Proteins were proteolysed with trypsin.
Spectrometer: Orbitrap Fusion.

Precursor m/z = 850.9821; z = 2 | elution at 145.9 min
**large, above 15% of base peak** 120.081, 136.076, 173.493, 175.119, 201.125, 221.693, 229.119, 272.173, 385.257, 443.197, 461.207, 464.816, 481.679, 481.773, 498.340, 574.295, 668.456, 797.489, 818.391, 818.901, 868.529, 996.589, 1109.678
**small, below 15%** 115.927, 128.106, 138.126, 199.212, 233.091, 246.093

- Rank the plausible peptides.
  #1 EVYSILQAEGILLPR, very high, 99%

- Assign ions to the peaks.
  y10 1109.68 | y9 996.59 | y8 868.53 | y2 272.17 | a2 201.13 | b4-H2O 461.21 | y7 797.49 | y3 385.26 | y6 668.46 | b2 229.12 | y4 498.34 | Y immonium 136.08 | y1 175.12 | b5-H2O 574.30